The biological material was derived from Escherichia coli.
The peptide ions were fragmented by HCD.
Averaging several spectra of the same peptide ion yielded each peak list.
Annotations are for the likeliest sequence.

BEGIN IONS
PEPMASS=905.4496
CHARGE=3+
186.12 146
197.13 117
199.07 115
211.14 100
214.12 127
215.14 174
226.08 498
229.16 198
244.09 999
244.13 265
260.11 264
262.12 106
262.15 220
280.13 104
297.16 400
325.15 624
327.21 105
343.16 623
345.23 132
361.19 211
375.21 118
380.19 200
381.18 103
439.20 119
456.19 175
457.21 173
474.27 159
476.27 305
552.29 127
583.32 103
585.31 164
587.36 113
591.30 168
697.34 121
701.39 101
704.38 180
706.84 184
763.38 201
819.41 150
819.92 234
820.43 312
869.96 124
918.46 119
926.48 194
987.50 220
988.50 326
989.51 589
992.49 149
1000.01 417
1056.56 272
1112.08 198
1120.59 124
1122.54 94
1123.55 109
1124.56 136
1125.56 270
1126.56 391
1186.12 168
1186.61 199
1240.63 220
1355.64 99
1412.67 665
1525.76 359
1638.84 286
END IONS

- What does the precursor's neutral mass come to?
  2713.327 Da, where the mass equals 3 times (m/z − 1.00728).

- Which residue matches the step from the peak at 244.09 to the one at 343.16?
  The gap is 99.07, which matches valine (V), residue mass 99.07.

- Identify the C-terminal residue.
  Lysine, K.

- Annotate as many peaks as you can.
  262.15: y2; 476.27: y4; 591.30: y5; 704.38: y6; 819.41: y7; 989.51: y9; 1126.56: y10; 1240.63: y11; 1355.64: y12; 1412.67: y13; 706.84: y13^2; 1525.76: y14; 763.38: y14^2; 1638.84: y15; 819.92: y15^2; 1186.61: y21^2; 244.09: b2; 343.16: b3; 244.13: y2-H2O; 918.46: y17-NH3^2; 1112.08: y20-H2O^2; 226.08: b2-H2O; 325.15: b3-H2O; 456.19: b4-H2O; 697.34: b6-H2O; 186.12: internal NV-CO; 197.13: internal TL-H2O; 214.12: internal NV; 215.14: internal TL; 260.11: internal MQ; 820.43: y15^2 13C

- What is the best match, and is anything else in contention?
  - ENVMQLFS[Formyl]VLLGDNHGLDIDTLDK 99%